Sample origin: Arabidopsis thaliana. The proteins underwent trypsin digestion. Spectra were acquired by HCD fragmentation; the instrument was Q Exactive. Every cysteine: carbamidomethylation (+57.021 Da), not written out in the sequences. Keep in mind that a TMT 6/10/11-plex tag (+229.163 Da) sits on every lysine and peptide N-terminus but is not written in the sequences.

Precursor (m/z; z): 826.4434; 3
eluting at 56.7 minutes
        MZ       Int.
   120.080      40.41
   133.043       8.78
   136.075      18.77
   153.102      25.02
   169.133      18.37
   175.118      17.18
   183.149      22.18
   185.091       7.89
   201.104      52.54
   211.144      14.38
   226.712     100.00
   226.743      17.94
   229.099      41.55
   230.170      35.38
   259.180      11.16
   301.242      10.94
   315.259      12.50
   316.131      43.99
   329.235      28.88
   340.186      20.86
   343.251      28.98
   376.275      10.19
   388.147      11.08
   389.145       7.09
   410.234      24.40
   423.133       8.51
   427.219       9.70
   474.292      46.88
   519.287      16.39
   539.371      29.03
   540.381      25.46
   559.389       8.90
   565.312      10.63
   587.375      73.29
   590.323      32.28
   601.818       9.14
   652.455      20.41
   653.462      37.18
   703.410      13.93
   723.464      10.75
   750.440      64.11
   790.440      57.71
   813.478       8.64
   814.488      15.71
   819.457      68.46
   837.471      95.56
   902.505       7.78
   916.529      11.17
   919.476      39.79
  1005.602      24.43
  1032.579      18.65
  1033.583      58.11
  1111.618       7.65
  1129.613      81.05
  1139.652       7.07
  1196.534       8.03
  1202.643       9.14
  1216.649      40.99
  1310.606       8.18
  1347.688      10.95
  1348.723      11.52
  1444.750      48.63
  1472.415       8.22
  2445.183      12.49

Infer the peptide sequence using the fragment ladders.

Precursor: m/z 826.4434; charge: 3+; neutral mass: 2476.308 Da.

y series, reading in from the C-terminus, initial value water plus a proton (19.018):
y1 175.118: +156.100 = R
y ion 519.287: +344.169 = a gap (residues unknown)
y ion 590.323: +71.036 = A
y ion 703.410: +113.087 = L/I
y ion 790.440: +87.030 = S
y ion 919.476: +129.036 = E
y ion 1032.579: +113.103 = L/I
y ion 1129.613: +97.034 = P
y ion 1216.649: +87.036 = S
y ion 1347.688: +131.039 = M
y ion 1444.750: +97.062 = P
Subtracting the last y ion from MH+: 1032.57 = a gap (residues unknown)

b series, N-terminal residue first, counted from a proton (1.007):
b1 343.251: +342.244 = L/I with the terminal +229.16
b2 474.292: +131.041 = M
b3 587.375: +113.083 = L/I
b4 750.440: +163.065 = Y
b5 837.471: +87.031 = S
b7 1033.583: +196.112 = a gap that could be P + V
b ion 1348.723: +315.140 = a gap that could be E + W

The steps fix LMLYS[196.112 Da]PMSPLESLA[344.169 Da]R, where a mass stands for residues that they leave open. L stands for leucine or isoleucine, which have the same mass.

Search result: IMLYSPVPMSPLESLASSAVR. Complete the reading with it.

PV weighs 196.121, for the gap of 196.112.
SSAV weighs 344.170, for the gap of 344.169.
Total: 2476.327 Da calculated, 2476.308 Da from the precursor.

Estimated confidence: firm, 99%
Fragment ions: 837.47 = b5, 1129.61 = y11, 587.38 = b3, 819.46 = b5-H2O, 750.44 = b4, 1033.58 = b7, 790.44 = y8, 201.10 = internal-PM-CO, 1444.75 = y14, 474.29 = b2, 316.13 = internal-PMS, 229.10 = internal-PM, 1216.65 = y12, 919.48 = y9, 230.17 = cleaved tag, 590.32 = y6, 343.25 = b1, 1005.60 = a7, 183.15 = internal-PL-CO, 340.19 = internal-PLE, 136.08 = Y immonium, 1032.58 = y10, 175.12 = y1, 519.29 = y5, 211.14 = internal-PL, 703.41 = y7, 315.26 = a1, 1348.72 = b10, 916.53 = b6-H2O, 1347.69 = y13, 565.31 = y11(2+), 427.22 = internal-SPLE, 559.39 = a3, 185.09 = internal-SP, 1111.62 = y11-H2O